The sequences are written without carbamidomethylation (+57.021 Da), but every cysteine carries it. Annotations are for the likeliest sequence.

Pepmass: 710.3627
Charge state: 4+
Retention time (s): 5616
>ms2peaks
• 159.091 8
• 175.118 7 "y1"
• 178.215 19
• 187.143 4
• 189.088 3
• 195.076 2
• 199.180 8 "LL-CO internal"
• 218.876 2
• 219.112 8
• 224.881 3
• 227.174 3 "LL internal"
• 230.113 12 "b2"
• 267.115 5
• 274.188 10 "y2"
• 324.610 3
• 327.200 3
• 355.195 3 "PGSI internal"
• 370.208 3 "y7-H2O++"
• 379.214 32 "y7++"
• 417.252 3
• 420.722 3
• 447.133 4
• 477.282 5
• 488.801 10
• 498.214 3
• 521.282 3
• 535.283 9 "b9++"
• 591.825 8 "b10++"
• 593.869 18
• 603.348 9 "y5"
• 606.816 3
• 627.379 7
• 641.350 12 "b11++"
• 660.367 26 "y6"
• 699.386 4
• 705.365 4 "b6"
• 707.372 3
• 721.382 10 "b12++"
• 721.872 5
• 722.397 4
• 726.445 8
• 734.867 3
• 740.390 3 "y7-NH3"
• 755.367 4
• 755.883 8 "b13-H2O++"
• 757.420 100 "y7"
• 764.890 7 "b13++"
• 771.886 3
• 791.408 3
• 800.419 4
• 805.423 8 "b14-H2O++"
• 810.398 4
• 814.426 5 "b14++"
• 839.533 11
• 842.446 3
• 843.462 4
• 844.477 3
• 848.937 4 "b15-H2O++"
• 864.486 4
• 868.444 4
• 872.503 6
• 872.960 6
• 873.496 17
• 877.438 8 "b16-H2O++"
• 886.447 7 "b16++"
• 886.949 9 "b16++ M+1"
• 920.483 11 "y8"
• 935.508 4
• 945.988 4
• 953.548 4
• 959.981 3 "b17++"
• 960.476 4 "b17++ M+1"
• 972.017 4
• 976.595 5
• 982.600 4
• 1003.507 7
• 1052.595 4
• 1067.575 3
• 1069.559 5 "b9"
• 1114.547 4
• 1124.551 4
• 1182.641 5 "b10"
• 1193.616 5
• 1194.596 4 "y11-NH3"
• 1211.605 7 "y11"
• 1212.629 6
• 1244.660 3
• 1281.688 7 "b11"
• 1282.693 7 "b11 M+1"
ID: TQPLQHHNLLVCSVSGFYPGSIEVR (99%)
Calculated mass: 2837.4283 Da; Share of listed intensity explained: 57%; Cleavages seen: 15 of 24; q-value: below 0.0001

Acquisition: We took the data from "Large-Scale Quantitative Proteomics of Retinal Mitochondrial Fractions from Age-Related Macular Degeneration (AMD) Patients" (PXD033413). Organism of origin: Homo sapiens. Sample details: material: retinal pigment epithelium, organelle-enriched fraction; clinical group: no AMD (Minnesota Grading System stage 1). Proteolytic enzyme: trypsin. Acquired on Orbitrap Fusion Lumos.